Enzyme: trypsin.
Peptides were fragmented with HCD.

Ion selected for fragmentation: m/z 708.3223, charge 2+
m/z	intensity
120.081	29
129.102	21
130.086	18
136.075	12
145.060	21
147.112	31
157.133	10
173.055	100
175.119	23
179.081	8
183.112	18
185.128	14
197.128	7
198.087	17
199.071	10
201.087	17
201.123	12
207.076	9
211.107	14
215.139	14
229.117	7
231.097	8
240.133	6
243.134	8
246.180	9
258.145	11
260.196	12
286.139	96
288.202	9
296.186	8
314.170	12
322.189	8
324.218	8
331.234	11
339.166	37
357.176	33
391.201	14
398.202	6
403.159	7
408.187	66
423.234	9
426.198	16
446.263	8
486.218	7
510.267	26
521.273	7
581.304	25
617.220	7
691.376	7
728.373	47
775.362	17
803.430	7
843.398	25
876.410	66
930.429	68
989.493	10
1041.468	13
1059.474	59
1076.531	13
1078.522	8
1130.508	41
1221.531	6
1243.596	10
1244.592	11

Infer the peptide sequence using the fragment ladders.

Neutral precursor mass: 1414.630 Da, from m/z 708.3223 at charge 2+.

Reading from the C-terminal end, the y series starts at water plus a proton (19.018):
y1 175.119: +156.101 = R
y2 322.189: +147.070 = F
y3 423.234: +101.045 = T
y4 510.267: +87.033 = S
y5 581.304: +71.037 = A
y6 728.373: +147.069 = F
y7 843.398: +115.025 = D
y8 930.429: +87.031 = S
y9 1059.474: +129.045 = E
y10 1130.508: +71.034 = A
y11 1243.596: +113.088 = L/I
The whole peptide (MH+) lies 172.04 above the last y ion, matching possibly D + G (order not shown)

The b series is read from the N-terminus and starts from a proton (1.007):
b? 173.055: +172.048 = possibly D + G (order not shown)
b? 286.139: +113.084 = L/I
b? 357.176: +71.037 = A
b? 486.218: +129.042 = E

Putting the steps together: <gap 172.048>LAESDFASTFR. This is not a full sequence. L = Leu or Ile.

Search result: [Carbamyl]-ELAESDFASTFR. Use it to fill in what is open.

172.048 = [Carbamyl]-E (calculated 172.048)
Calculated mass 1414.636 Da; observed 1414.630 Da.

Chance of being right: 99%
What each peak is: b1+ (173.055); b2+ (286.139); y8+ (930.429); y9+ (1059.474); y6+ (728.373); y10+ (1130.508); b3-H2O+ (339.166); b3+ (357.176); F immonium (120.081); y4+ (510.267); y5+ (581.304); y7+ (843.398); y1+ (175.119); a1+ (145.060); int. AE (201.087); int. LA (185.128); y9-H2O+ (1041.468); int. LAE (314.170); a2+ (258.145); y11+ iso1 (1244.592); int. LA-CO (157.133); y11+ (1243.596); y3+ (423.234); y2+ (322.189); b4+ (486.218)